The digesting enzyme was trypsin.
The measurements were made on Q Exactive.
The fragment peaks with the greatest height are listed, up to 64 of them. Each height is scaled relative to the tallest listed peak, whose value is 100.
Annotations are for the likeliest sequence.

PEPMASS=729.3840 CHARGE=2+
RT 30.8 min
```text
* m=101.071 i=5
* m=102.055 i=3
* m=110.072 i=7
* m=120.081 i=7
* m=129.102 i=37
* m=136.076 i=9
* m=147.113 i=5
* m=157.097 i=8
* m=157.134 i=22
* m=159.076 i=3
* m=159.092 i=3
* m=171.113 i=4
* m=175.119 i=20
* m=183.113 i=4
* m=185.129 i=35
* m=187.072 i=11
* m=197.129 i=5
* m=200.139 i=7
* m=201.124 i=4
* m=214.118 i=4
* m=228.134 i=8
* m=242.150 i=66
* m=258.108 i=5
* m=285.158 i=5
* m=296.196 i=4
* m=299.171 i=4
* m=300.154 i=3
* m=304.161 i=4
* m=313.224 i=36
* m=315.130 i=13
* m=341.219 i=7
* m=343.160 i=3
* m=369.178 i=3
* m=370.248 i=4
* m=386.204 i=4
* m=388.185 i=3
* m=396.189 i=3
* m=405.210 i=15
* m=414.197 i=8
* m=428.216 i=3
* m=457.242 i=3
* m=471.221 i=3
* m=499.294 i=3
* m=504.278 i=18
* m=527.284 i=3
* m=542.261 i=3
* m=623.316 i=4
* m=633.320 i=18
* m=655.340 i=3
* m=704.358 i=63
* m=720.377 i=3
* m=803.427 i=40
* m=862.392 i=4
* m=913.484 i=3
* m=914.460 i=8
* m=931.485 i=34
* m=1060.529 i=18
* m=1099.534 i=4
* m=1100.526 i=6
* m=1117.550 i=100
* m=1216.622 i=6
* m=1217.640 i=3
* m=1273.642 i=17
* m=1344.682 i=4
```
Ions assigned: [(175.12, "y(1)"), (304.16, "y(2)"), (405.21, "y(3)"), (504.28, "y(4)"), (633.32, "y(5)"), (704.36, "y(6)"), (803.43, "y(7)"), (931.49, "y(8)"), (1060.53, "y(9)"), (1117.55, "y(10)"), (1216.62, "y(11)"), (1273.64, "y(12)"), (1344.68, "y(13)"), (185.13, "b(2)"), (242.15, "b(3)"), (341.22, "b(4)"), (527.28, "b(6)"), (655.34, "b(7)"), (388.19, "y(3)-NH3"), (914.46, "y(8)-NH3"), (457.24, "y(8)-H2O²⁺"), (1099.53, "y(10)-H2O"), (1100.53, "y(10)-NH3"), (157.13, "a(2)"), (313.22, "a(4)"), (720.38, "precursor-H2O²⁺"), (129.10, "int. GV-CO"), (157.10, "int. GV"), (159.08, "int. GE-CO"), (171.11, "int. VA"), (183.11, "int. VT-H2O"), (187.07, "int. GE"), (200.14, "int. QV-CO"), (201.12, "int. VT"), (214.12, "int. GVG"), (228.13, "int. QV"), (258.11, "int. EQ"), (285.16, "int. AGVG"), (299.17, "int. QVA"), (300.15, "int. VAE"), (315.13, "int. GEQ"), (343.16, "int. GVGE"), (414.20, "int. VGEQ"), (428.22, "int. EQVA"), (101.07, "Imm-Q"), (102.06, "Imm-E")]
Proposed peptides:
#1 LAGVGEQVAEVTER [99%]
Mods: none
Formula: C61H104N18O23
Calculated monoisotopic mass: 1456.7522 Da
Error: +0.9 ppm
Matched intensity: 90%
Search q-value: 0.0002
Observed mass: 1456.753 Da
Stretches of unproven order: none